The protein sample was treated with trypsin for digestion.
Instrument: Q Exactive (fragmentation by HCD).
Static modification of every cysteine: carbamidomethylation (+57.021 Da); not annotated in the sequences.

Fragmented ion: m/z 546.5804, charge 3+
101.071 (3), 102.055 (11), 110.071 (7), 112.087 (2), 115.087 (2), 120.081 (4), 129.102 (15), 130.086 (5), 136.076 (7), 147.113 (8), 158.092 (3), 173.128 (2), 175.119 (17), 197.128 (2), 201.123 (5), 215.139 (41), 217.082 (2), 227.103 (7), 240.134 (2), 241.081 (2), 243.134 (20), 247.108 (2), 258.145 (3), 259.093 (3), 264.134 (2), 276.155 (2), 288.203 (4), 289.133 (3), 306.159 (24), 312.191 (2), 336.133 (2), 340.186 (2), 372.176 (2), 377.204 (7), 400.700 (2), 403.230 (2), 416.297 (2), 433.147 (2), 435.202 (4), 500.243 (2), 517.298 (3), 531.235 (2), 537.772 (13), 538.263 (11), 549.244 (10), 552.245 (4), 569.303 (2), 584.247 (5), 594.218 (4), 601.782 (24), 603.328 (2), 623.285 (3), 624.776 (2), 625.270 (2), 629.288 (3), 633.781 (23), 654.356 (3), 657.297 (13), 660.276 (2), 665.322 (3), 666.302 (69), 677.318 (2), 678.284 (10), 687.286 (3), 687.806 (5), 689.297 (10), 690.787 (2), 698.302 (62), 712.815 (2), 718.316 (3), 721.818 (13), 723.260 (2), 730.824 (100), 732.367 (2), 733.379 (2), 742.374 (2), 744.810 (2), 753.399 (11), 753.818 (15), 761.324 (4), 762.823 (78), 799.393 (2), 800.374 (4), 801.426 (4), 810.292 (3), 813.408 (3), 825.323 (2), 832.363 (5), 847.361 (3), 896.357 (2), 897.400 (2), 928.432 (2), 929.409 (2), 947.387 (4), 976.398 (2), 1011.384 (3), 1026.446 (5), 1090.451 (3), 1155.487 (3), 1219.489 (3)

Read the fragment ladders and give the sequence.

Taking the precursor at m/z 546.5804 with its charge of 3+, we get a neutral mass of 1636.719 Da.

y ions, from the C-terminus, starting at water plus a proton (19.018):
y1 175.119: +156.101 = R
y2 306.159: +131.040 = M
y3 435.202: +129.043 = E
y4 549.244: +114.042 = N
y5 678.284: +129.040 = E
y6 825.323: +147.039 = M(+15.99)
y7 896.357: +71.034 = A
y8 1011.384: +115.027 = D
The last y ion falls 626.34 short of MH+, which corresponds to unidentified residues

b-ion ladder, read starting at the N-terminus, from a single proton (1.007):
b2 243.134: +242.127 = maybe E + L/I, or K + N; order not shown
b3 372.176: +129.042 = E
b? 742.374: +370.198 = unidentified residues
b? 813.408: +71.034 = A

Joining the ladders at b 372.176 and y 1011.384: 255.17 = maybe R + V; order not shown

Together the steps give <gap 242.127>E<gap 255.17>DAM[Oxidation]ENEMR, with each open stretch written as its mass.

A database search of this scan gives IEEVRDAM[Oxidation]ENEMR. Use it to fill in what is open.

IE weighs 242.127, for the gap of 242.127.
VR weighs 255.170, for the gap of 255.17.
Calculated mass 1636.719 Da; observed 1636.719 Da.

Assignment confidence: 99%
Peaks accounted for: {"175.119": "y1+", "306.159": "y2+", "435.202": "y3+", "549.244": "y4+", "678.284": "y5+", "825.323": "y6+", "896.357": "y7+", "1011.384": "y8+", "584.247": "y9++", "633.781": "y10++", "698.302": "y11++", "762.823": "y12++", "243.134": "b2+", "372.176": "b3+", "742.374": "b6+", "813.408": "b7+", "158.092": "y1-NH3+", "289.133": "y2-NH3+", "531.235": "y4-H2O+", "660.276": "y5-H2O+", "761.324": "y6-CH4SO+", "832.363": "y7-CH4SO+", "947.387": "y8-CH4SO+", "552.245": "y9-CH4SO++", "601.782": "y10-CH4SO++", "624.776": "y10-H2O++", "625.270": "y10-NH3++", "666.302": "y11-CH4SO++", "689.297": "y11-H2O++", "730.824": "y12-CH4SO++", "753.818": "y12-H2O++", "215.139": "a2+", "241.081": "int EE-H2O", "259.093": "int EE", "500.243": "int EVRD", "102.055": "immonium E", "112.087": "immonium R-NH3"}